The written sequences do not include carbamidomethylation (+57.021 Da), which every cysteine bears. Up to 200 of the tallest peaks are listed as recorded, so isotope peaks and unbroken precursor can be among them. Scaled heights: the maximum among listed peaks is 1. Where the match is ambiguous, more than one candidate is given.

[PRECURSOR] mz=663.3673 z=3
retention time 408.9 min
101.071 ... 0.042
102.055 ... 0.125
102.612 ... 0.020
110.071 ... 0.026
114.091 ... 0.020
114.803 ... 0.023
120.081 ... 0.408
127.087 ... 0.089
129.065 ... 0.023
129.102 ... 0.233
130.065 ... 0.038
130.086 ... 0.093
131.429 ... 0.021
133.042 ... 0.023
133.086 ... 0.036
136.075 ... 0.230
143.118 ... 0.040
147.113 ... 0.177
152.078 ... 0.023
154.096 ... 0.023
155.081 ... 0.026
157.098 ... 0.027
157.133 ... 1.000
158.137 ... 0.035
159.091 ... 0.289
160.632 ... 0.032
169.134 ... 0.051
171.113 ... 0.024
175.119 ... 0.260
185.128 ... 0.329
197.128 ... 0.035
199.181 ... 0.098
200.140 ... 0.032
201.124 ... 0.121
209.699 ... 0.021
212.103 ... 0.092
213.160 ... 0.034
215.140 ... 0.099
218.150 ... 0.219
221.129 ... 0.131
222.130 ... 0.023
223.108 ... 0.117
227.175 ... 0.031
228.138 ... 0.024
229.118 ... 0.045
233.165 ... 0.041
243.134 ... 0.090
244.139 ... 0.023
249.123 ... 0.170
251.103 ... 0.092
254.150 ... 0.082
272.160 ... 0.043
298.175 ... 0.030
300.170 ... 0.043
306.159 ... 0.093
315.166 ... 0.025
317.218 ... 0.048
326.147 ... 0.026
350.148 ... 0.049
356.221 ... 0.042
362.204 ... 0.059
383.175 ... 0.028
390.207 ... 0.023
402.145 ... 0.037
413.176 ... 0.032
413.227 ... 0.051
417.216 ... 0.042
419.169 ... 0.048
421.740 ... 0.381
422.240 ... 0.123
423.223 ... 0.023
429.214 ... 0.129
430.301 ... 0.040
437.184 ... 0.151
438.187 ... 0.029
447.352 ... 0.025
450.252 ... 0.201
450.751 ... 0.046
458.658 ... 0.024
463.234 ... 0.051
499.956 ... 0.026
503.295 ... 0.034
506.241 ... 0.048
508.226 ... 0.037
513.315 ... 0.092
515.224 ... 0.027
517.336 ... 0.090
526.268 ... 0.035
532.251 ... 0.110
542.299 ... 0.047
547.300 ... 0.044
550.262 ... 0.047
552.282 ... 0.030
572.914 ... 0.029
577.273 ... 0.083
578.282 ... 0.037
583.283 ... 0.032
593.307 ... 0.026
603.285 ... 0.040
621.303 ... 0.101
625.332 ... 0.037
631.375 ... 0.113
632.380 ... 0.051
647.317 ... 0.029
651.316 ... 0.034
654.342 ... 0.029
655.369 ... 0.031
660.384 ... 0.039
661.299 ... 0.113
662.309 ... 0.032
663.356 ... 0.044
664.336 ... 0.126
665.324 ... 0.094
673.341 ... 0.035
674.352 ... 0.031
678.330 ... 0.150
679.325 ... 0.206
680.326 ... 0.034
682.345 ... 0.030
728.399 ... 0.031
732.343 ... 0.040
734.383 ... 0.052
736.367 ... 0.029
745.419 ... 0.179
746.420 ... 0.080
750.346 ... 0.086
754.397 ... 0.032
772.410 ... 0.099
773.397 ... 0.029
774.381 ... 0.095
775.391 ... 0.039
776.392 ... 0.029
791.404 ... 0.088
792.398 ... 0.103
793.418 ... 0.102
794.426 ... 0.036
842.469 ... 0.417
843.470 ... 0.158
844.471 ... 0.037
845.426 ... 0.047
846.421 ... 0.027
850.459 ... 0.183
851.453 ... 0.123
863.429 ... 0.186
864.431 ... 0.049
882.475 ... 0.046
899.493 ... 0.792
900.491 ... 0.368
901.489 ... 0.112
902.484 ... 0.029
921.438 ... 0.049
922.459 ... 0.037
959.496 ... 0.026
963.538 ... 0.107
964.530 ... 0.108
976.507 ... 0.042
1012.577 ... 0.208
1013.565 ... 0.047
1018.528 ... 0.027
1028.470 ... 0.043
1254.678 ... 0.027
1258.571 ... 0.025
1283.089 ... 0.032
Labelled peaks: y1+ +K at 147.113 | y2+ +A at 218.150 | y3+ +V at 317.218 | y4+ +L at 430.301 | y5+ +S at 517.336 | y6+ +N at 631.375 | y7+ +N at 745.419 | y8+ +P at 842.469 | y8++ at 421.740 | y9+ +G at 899.493 | y9++ at 450.252 | y10+ +L at 1012.577 | b2+ +AI at 185.128 | b3+ +S at 272.160 | b5+ +YW at 621.303 | b6+ +L at 734.383 | b7+ +E at 863.429 | b8+ +L at 976.507 | y1-H2O+ at 129.102 | y1-NH3+ at 130.086 | y2-H2O+ at 200.140 | y2-NH3+ at 201.124 | y7-NH3+ at 728.399 | y8-NH3++ at 413.227 | y15-NH3++ at 850.459 | b3-H2O+ at 254.150 | b4-H2O+ at 417.216 | a2+ at 157.133 | a5+ at 593.307 | GP-CO internal at 127.087 | LG-CO internal at 143.118 | GP internal at 155.081 | LG internal at 171.113 | LL-CO internal at 199.181 | PN internal at 212.103 | LV internal at 213.160 | LE-CO internal at 215.140 | SY-CO internal at 223.108 | LL internal at 227.175 | LE internal at 243.134 | SY internal at 251.103 | WL internal at 300.170 | NSL internal at 315.166 | PNN internal at 326.147 | YW internal at 350.148 | PNNS internal at 413.176 | SYW-H2O internal at 419.169 | WLE internal at 429.214 | SYW internal at 437.184 | YWL internal at 463.234 | WLEL internal at 542.299 | ISYW internal at 550.262 | PNNSLV internal at 625.332 | E immonium at 102.055 | Y immonium at 136.075 | W immonium at 159.091 | a2+ isotope at 158.137 | LE internal isotope at 244.139 | y8++ isotope at 422.240 | SYW internal isotope at 438.187 | y9++ isotope at 450.751 | y6+ isotope at 632.380 | y7+ isotope at 746.420 | y8+ isotope at 843.470 | y8+ 2nd isotope at 844.471 | b7+ isotope at 864.431 | y9+ isotope at 900.491 | y9+ 2nd isotope at 901.489
ID: AISYWLELLGPNNSLVAK, high, 99%
Theoretical neutral mass: 1987.0779 Da
Backbone bonds with an ion: 15 of 17
Protein match: Nucleoside diphosphate kinase homolog 5 (NME5, P56597)
Position in protein: 89-106
Taxon: Homo sapiens
Precursor neutral mass: 1987.080 Da

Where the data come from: Organism: Homo sapiens. Sample conditions: material: ejaculated spermatozoa. The peptides come from proteins digested with trypsin. Fragmentation = HCD.